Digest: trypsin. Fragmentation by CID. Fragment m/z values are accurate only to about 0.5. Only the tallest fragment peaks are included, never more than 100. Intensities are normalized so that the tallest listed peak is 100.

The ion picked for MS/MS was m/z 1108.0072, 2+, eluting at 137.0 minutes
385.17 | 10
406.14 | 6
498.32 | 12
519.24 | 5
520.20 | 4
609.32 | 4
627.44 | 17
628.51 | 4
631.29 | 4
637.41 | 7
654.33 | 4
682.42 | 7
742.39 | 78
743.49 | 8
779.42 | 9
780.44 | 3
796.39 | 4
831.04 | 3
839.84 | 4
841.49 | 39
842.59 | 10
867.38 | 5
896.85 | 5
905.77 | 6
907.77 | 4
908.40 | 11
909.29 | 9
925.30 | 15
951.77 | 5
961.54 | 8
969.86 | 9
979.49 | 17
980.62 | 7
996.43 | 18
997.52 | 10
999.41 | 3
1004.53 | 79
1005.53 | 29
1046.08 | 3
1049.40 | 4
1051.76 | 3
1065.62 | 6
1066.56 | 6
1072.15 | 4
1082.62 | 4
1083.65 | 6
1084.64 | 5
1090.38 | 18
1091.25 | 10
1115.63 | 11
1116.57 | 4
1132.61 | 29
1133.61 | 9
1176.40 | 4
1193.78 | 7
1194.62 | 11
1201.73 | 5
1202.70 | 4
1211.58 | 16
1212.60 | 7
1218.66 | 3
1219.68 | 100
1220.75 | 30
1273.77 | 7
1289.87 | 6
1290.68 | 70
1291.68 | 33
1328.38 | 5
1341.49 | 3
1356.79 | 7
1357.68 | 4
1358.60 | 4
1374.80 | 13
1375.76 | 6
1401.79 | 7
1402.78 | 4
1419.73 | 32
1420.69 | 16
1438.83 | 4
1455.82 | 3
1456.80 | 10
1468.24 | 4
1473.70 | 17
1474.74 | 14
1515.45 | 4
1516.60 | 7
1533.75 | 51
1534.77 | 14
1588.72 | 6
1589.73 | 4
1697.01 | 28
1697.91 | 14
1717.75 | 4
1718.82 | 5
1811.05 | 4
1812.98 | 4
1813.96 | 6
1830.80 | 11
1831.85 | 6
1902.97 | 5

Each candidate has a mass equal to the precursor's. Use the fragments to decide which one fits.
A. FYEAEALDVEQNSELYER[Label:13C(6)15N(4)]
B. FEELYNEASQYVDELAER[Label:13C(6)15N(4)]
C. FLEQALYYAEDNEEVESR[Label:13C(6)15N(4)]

Answer: B (FEELYNEASQYVDELAER[Label:13C(6)15N(4)]). Matches (b and y ions) = 0 for A, 27 for B and 2 for C.

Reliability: high, 99%
Peaks accounted for:
385.17 → y3
406.14 → b3
498.32 → y4
519.24 → b4
609.32 → y5-H2O
627.44 → y5
628.51 → y5 iso1
654.33 → a5
682.42 → b5
742.39 → y6
743.49 → y6 iso1
779.42 → b6-NH3
780.44 → b6-NH3 iso1
796.39 → b6
841.49 → y7
842.59 → y7 iso1
908.40 → b7-NH3
925.30 → b7
969.86 → y16++
979.49 → b8-NH3
980.62 → b8-NH3 iso1
996.43 → b8
997.52 → b8 iso1
1004.53 → y8
1005.53 → y8 iso1
1065.62 → b9-H2O
1066.56 → b9-NH3
1083.65 → b9
1084.64 → b9 iso1
1115.63 → y9-NH3
1116.57 → y9-NH3 iso1
1132.61 → y9
1133.61 → y9 iso1
1194.62 → b10-NH3
1211.58 → b10
1212.60 → b10 iso1
1219.68 → y10
1220.75 → y10 iso1
1290.68 → y11
1291.68 → y11 iso1
1401.79 → y12-H2O
1419.73 → y12
1420.69 → y12 iso1
1455.82 → b12-H2O
1473.70 → b12
1474.74 → b12 iso1
1533.75 → y13
1534.77 → y13 iso1
1588.72 → b13
1589.73 → b13 iso1
1697.01 → y14
1697.91 → y14 iso1
1717.75 → b14
1718.82 → b14 iso1
1812.98 → b15-H2O
1813.96 → b15-NH3
1830.80 → b15
1831.85 → b15 iso1